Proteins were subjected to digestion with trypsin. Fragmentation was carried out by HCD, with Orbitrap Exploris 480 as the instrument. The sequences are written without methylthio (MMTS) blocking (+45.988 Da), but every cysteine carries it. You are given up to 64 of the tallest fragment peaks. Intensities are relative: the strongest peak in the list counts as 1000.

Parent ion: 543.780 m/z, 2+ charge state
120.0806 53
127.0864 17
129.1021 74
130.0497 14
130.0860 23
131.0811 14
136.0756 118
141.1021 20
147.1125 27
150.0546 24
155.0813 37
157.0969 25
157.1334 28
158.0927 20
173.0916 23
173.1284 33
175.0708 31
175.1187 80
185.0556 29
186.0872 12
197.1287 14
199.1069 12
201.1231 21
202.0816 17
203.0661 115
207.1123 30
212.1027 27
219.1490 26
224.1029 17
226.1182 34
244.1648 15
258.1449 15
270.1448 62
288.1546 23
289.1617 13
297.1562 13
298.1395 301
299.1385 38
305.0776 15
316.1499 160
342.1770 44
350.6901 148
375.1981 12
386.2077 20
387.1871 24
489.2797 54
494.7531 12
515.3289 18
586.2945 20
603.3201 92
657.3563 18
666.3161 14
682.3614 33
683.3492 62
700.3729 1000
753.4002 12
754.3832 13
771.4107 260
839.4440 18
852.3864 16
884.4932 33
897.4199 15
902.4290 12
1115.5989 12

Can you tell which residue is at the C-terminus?
Arginine, written R.

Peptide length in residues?
A total of 10 residues.

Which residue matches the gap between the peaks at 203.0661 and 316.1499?
The distance between the peaks is 113.0838, which fits the residue mass of leucine or isoleucine (L/I), 113.0841.

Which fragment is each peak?
175.1187 y1 +R | 289.1617 y2 +N | 489.2797 y4 +SL | 603.3201 y5 +N | 700.3729 y6 +P | 350.6901 y6 2+ | 771.4107 y7 +A | 386.2077 y7 2+ | 884.4932 y8 +L | 203.0661 b2 +DS | 316.1499 b3 +L | 387.1871 b4 +A | 158.0927 y1-NH3 | 586.2945 y5-NH3 | 682.3614 y6-H2O | 683.3492 y6-NH3 | 342.1770 y6-NH3 2+ | 753.4002 y7-H2O | 754.3832 y7-NH3 | 185.0556 b2-H2O | 298.1395 b3-H2O | 175.0708 a2 | 288.1546 a3 | 173.1284 internal-SL-CO | 201.1231 internal-SL | 202.0816 internal-NS | 212.1027 internal-PN

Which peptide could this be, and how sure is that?
DSLAPNSLNR (very high, 99%)

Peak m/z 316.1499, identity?
For m/z 316.1499, the assignment is b3: the first 3 residues (DSL), charge 1+.

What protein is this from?
Cation efflux protein transmembrane domain-containing protein (AXG93_4324s1050, A0A176VZW9), residues 353 to 362.